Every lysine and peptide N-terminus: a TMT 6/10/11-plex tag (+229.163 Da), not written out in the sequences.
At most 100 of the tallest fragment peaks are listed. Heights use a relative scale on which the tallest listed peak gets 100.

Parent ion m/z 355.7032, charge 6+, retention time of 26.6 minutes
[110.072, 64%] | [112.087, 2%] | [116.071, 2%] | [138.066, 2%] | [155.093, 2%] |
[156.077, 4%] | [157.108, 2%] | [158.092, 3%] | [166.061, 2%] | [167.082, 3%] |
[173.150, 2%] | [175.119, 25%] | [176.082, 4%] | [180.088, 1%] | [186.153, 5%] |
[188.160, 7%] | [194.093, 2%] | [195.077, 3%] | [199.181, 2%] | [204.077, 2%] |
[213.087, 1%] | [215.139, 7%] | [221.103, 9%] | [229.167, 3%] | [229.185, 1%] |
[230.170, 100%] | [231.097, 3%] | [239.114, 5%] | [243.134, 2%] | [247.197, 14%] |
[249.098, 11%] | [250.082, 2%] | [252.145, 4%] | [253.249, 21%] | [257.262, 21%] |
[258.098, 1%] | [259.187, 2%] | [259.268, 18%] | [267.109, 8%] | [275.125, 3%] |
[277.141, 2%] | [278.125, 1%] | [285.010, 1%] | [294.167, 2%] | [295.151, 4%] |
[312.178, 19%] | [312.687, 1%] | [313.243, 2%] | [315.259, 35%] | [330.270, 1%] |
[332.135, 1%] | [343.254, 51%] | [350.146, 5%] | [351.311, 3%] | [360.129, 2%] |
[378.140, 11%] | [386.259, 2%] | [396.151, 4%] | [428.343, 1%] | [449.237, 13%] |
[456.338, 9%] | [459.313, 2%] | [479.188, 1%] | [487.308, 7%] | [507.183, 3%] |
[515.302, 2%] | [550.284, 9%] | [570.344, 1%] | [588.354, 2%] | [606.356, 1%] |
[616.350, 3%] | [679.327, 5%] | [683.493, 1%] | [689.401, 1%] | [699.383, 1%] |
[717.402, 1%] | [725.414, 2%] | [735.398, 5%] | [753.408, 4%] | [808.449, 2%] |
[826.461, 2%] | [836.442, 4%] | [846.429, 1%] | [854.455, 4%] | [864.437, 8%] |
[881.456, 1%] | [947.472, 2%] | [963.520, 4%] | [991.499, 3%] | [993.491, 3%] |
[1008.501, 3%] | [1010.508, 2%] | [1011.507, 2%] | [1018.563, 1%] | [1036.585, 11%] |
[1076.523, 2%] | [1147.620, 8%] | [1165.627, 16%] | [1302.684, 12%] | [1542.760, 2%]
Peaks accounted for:
| m/z | ion |
|---|---|
| 110.072 | immonium H |
| 112.087 | immonium R-NH3 |
| 157.108 | y1-H2O+ |
| 158.092 | y1-NH3+ |
| 175.119 | y1+ |
| 213.087 | internal-ET-H2O |
| 215.139 | internal-LE-CO |
| 221.103 | internal-TH-H2O |
| 230.170 | whole tag |
| 231.097 | internal-ET |
| 239.114 | internal-TH |
| 243.134 | internal-LE |
| 249.098 | internal-EH-H2O |
| 267.109 | internal-EH |
| 275.125 | internal-HH |
| 294.167 | y2-H2O+ |
| 295.151 | y2-NH3+ |
| 312.178 | y2+ |
| 315.259 | a1+ |
| 343.254 | b1+ |
| 378.140 | internal-EEH-H2O |
| 396.151 | internal-EEH |
| 428.343 | a2+ |
| 449.237 | y3+ |
| 456.338 | b2+ |
| 459.313 | internal-EK-CO |
| 487.308 | internal-EK |
| 550.284 | y4+ |
| 570.344 | internal-KET-H2O |
| 588.354 | internal-KET |
| 616.350 | internal-EKE |
| 679.327 | y5+ |
| 717.402 | internal-EKET |
| 725.414 | internal-KETH |
| 753.408 | internal-EHEK |
| 1036.585 | y6+ |
| 1147.620 | y7-H2O+ |
| 1165.627 | y7+ |
| 1302.684 | y8+ |
| 1542.760 | y10-H2O+ |
Suggested sequence: ILLEEHEKETHHR (0.99)
Chemical formula: C88[13C]8H155N25[15N]2O27
Precursor mass error: -1.8 ppm
Bond coverage: 10 of 12
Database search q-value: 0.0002
Stretches of unproven order: L3-E5

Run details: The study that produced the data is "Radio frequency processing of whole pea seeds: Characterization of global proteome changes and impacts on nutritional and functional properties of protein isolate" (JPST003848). Sampled organism(s): Lathyrus oleraceus subsp. oleraceus. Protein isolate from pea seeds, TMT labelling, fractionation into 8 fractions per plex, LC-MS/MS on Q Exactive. Conditions of this sample: material: seed protein isolate. Peptides were generated by digestion with trypsin. Spectrometer: Q Exactive.